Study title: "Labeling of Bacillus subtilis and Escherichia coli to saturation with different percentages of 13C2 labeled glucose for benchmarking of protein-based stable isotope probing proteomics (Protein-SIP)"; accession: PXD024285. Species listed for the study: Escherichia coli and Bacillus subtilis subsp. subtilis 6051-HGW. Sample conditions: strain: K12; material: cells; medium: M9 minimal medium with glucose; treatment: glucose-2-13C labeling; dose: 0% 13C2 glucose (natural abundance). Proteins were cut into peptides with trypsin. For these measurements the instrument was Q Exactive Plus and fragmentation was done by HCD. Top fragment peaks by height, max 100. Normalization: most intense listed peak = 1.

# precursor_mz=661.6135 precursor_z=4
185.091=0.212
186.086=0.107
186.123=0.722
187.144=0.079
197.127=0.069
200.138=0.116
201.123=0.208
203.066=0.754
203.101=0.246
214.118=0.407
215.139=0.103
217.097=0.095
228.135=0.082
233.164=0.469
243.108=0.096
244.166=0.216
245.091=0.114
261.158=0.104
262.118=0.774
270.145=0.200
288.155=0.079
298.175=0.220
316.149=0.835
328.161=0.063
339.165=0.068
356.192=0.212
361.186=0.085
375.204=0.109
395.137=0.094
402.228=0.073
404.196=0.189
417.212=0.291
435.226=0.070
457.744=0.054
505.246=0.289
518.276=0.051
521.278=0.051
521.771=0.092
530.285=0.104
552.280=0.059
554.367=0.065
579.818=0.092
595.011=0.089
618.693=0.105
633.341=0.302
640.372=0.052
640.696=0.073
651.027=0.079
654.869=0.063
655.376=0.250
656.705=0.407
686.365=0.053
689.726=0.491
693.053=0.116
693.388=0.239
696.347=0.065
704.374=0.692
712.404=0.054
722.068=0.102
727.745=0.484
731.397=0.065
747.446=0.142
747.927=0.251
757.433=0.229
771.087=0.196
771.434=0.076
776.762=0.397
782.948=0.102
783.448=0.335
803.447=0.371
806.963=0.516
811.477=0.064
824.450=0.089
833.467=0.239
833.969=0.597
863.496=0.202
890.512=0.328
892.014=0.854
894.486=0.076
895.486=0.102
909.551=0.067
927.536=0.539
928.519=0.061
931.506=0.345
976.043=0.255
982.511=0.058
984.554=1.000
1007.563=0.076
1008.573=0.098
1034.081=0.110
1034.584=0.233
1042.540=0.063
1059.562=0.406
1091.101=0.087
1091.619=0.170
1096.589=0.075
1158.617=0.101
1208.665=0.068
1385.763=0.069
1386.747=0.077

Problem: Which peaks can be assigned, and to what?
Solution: 244.166 (y2) | 404.196 (y3) | 505.246 (y4) | 633.341 (y5) | 704.374 (y6) | 803.447 (y7) | 402.228 (y7^2) | 931.506 (y8) | 1059.562 (y9) | 530.285 (y9^2) | 1158.617 (y10) | 579.818 (y10^2) | 1385.763 (y12) | 693.388 (y12^2) | 757.433 (y13^2) | 806.963 (y14^2) | 863.496 (y15^2) | 892.014 (y16^2) | 595.011 (y16^3) | 927.536 (y17^2) | 618.693 (y17^3) | 984.554 (y18^2) | 656.705 (y18^3) | 1034.081 (y19^2) | 689.726 (y19^3) | 1091.101 (y20^2) | 727.745 (y20^3) | 776.762 (y21^3) | 203.066 (b2) | 316.149 (b3) | 686.365 (y6-H2O) | 457.744 (y8-NH3^2) | 1042.540 (y9-NH3) | 521.278 (y9-H2O^2) | 521.771 (y9-NH3^2) | 976.043 (y18-NH3^2) | 288.155 (a3) | 186.086 (internal NA) | 186.123 (internal NV-CO) | 200.138 (internal AK) | 214.118 (internal NV) | 228.135 (internal NL) | 233.164 (internal LF-CO) | 243.108 (internal NAG) | 261.158 (internal LF) | 262.118 (internal FN) | 328.161 (internal NVN) | 356.192 (internal VQQ) | 361.186 (internal FNV) | 375.204 (internal LFN) | 1034.584 (y19^2 M+1)

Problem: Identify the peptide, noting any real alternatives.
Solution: SDLFNVNAGIVKNLVQQVAKTC[+57.0215]PK, probability 99%

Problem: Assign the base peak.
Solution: m/z: 984.554 | Ion: y18^2 | Description: the last 18 residues (NAGIVKNLVQQVAKTCPK), charge 2+

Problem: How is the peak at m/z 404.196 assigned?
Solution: Peak at m/z 404.196, assigned y3: the last 3 residues (CPK), charge 1+.

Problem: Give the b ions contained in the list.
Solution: b2 and b3.

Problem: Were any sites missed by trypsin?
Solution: 2 missed, following K12 and K20.